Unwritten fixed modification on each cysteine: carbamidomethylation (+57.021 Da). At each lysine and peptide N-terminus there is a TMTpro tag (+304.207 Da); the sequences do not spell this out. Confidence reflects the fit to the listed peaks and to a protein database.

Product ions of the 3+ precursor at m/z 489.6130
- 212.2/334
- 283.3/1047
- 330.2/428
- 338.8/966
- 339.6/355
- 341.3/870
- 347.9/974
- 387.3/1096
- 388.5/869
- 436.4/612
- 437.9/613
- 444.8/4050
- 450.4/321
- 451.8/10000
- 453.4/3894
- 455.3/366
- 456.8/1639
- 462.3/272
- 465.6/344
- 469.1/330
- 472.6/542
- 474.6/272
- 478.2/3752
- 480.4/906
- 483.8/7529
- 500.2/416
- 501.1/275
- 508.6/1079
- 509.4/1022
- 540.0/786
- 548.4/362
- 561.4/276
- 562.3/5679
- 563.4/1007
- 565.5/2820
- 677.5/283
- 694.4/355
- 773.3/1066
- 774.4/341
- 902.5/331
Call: WAPNENK
Confidence in the match: almost certain, 98%
Modified residues: only the fixed ones
Calculated monoisotopic mass: 1465.8175 Da
Error: -0.2 ppm
Intensity explained: 65%
Bond coverage: 4 of 6
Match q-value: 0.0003
Source protein: Actin-related protein 2/3 complex subunit 1B (ARPC1B, O15143)
Protein positions: 104-110
Taxon: Homo sapiens
Observed mass: 1465.817 Da
Residues whose order the peaks leave open: W1-A2, P3-N4
Peak annotations:
- 212.2/334 "none"
- 283.3/1047 "y2^2"
- 330.2/428 "none"
- 338.8/966 "none"
- 339.6/355 "none"
- 341.3/870 "none"
- 347.9/974 "y3^2"
- 387.3/1096 "b4^2"
- 388.5/869 "none"
- 436.4/612 "none"
- 437.9/613 "none"
- 444.8/4050 "none"
- 450.4/321 "none"
- 451.8/10000 "b5^2"
- 453.4/3894 "y5^2"
- 455.3/366 "none"
- 456.8/1639 "none"
- 462.3/272 "none"
- 465.6/344 "none"
- 469.1/330 "none"
- 472.6/542 "none"
- 474.6/272 "none"
- 478.2/3752 "none"
- 480.4/906 "none"
- 483.8/7529 "parent-H2O^3"
- 500.2/416 "none"
- 501.1/275 "none"
- 508.6/1079 "b6^2"
- 509.4/1022 "none"
- 540.0/786 "none"
- 548.4/362 "y2-NH3"
- 561.4/276 "none"
- 562.3/5679 "b2"
- 563.4/1007 "b2 isotope"
- 565.5/2820 "y2"
- 677.5/283 "y3-NH3"
- 694.4/355 "y3"
- 773.3/1066 "b4"
- 774.4/341 "b4 isotope"
- 902.5/331 "b5"

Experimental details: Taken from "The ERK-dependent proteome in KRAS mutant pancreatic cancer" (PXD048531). The specimen is from Homo sapiens. Experimental condition: material: cultured cells; health: pancreatic ductal adenocarcinoma (KRAS mutant); extract: total peptides (global proteome); multiplexed conditions: SCH772984 1 uM vs vehicle (DMSO), 1 h and 24 h; fraction: 8. Digestion of the proteins employed trypsin. These are CID spectra acquired on Orbitrap Fusion Lumos. Fragment masses are of low resolution, good to about 0.5 m/z.